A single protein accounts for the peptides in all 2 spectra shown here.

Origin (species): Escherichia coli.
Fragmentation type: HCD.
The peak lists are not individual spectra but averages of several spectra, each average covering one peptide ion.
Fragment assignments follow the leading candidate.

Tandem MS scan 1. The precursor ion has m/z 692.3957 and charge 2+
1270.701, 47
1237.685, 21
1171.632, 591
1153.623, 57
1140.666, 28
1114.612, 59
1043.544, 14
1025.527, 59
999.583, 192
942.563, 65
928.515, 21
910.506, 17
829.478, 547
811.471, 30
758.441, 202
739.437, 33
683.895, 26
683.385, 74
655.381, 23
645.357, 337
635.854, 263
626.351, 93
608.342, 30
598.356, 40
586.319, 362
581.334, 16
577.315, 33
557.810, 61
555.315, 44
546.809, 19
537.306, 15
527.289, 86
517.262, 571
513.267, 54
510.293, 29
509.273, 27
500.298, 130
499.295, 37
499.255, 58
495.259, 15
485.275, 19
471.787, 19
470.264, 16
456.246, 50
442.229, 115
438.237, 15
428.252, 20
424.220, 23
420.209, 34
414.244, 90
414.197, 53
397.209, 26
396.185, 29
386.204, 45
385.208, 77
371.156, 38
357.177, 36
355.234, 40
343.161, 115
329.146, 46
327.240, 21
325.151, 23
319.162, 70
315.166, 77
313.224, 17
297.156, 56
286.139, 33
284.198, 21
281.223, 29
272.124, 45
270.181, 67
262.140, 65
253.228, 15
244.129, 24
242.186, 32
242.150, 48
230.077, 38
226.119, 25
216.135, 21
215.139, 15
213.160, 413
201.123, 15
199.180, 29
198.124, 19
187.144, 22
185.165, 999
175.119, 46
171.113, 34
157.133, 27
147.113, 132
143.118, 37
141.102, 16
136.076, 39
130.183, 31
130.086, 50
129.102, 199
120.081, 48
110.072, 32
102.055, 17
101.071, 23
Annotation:
mz,ion
129.102,y1-H2O
130.086,y1-NH3
143.118,GI-CO internal
147.113,y1
171.113,GI internal
185.165,a2
213.160,b2
230.077,GDG internal
242.150,GIA internal
242.186,a3
244.129,y2-H2O
262.140,y2
270.181,b3
272.124,VGD internal
286.139,DGI internal
313.224,AIK internal
319.162,y3
329.146,VGDG internal
343.161,GDGI internal
355.234,GIAI internal
357.177,DGIA internal
371.156,PTGN(+0.98) internal
385.208,b4
420.209,y4
424.220,b5-H2O
442.229,b5
471.787,y9^2+
499.255,y5-H2O
500.298,y10^2+
517.262,y5
537.306,b6-H2O
555.315,b6
557.810,y11^2+
577.315,y12-H2O^2+
586.319,y12^2+
598.356,a7
608.342,b7-H2O
626.351,b7
635.854,y13^2+
645.357,y6
683.385,precursor-H2O^2+
683.895,precursor-H2O^2+ isotope
739.437,b8
758.441,y7
811.471,y8-H2O
829.478,y8
942.563,y9
999.583,y10
1114.612,y11
1153.623,y12-H2O
1171.632,y12
1237.685,b13
1270.701,y13
ID: IVGDGIAIKPTGN(+0.98)K
Confidence: 0.99
Also possible: n/a

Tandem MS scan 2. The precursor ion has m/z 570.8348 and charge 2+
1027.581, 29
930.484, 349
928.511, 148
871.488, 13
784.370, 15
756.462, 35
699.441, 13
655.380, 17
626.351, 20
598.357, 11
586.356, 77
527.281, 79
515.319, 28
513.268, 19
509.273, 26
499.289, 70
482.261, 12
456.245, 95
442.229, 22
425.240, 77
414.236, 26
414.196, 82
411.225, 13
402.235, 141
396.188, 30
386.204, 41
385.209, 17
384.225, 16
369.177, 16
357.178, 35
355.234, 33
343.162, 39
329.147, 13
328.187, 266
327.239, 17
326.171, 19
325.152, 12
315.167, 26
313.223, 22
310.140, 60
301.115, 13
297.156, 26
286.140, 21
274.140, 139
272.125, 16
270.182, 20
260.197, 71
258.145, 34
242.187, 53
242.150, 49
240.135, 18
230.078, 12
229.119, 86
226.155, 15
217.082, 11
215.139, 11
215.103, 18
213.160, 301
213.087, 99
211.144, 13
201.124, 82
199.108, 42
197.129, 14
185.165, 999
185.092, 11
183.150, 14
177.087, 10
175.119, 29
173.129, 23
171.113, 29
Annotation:
mz,ion
171.113,GI internal
177.087,y2
185.165,a2
199.108,PT internal
213.160,b2
226.155,KP internal
230.078,GDG internal
242.150,GIA internal
242.187,a3
270.182,b3
272.125,VGD internal
274.140,y3
286.140,DGI internal
313.223,AIK internal
329.147,VGDG internal
343.162,GDGI internal
355.234,GIAI internal
357.178,DGIA internal
384.225,y4-H2O
385.209,b4
402.235,y4
414.236,a5
442.229,b5
456.245,y10-NH3^2+
515.319,y5
586.356,y6
598.357,a7
626.351,b7
699.441,y7
756.462,y8
871.488,y9
928.511,y10
1027.581,y11
ID: IVGDGIAIKPTG
Confidence: 0.99
Also possible: n/a

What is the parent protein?
PTS system glucose-specific EIIA component (crr, P69783).

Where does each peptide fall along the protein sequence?
IVGDGIAIKPTG (46-57), IVGDGIAIKPTGNK (46-59).

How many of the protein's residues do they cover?
Of the 169 residues in the protein, the peptides cover 14, or 8%.